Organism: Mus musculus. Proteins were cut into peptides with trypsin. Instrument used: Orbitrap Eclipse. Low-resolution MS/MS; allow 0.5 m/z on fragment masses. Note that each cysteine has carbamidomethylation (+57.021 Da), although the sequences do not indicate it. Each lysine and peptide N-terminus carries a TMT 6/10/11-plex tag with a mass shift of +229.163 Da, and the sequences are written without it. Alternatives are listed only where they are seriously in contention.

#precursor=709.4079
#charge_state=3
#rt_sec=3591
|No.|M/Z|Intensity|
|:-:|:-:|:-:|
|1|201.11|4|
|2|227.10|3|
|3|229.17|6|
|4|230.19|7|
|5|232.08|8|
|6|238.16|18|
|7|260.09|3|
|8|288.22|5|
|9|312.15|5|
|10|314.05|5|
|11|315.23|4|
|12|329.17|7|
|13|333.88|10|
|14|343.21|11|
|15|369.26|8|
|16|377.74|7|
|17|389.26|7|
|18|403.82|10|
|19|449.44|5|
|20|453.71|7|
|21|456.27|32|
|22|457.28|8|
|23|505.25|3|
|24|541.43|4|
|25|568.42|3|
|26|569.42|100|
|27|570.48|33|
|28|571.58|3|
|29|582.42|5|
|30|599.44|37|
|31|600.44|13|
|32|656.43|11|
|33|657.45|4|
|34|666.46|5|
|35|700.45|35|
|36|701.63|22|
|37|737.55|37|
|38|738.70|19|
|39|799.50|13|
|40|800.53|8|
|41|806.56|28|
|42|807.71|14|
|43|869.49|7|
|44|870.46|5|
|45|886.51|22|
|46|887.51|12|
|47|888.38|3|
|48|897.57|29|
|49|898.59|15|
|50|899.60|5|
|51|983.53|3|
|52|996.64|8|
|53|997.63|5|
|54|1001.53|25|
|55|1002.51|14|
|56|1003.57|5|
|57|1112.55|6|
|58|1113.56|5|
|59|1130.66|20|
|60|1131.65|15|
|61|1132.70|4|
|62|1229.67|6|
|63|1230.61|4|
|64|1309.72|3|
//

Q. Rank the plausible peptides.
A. LLLPACVEDSVTPITLR
Probability correct: 99%

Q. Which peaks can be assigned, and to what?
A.
288.22  y2
333.88  b4^2+
343.21  b1
369.26  b5^2+
389.26  y3
456.27  b2
457.28  b2 M+1
541.43  a3
569.42  b3
570.48  b3 M+1
582.42  y5-NH3
599.44  y5
600.44  y5 M+1
666.46  b4
700.45  y6
737.55  b5
738.70  b5 M+1
799.50  y7
800.53  y7 M+1
886.51  y8
887.51  y8 M+1
897.57  b6
898.59  b6 M+1
983.53  y9-H2O
996.64  b7
997.63  b7 M+1
1001.53  y9
1002.51  y9 M+1
1112.55  y10-H2O
1130.66  y10
1131.65  y10 M+1
1229.67  y11
1230.61  y11 M+1
1309.72  b10-H2O

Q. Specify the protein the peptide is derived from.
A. Integrin alpha-X (Itgax, Q9QXH4), residues 716 to 732.

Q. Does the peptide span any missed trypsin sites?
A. The peptide contains none.

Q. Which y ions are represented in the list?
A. y2, y3, y5, y6, y7, y8, y9, y10 and y11.

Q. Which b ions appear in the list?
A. b1, b2, b3, b4, b5, b6 and b7.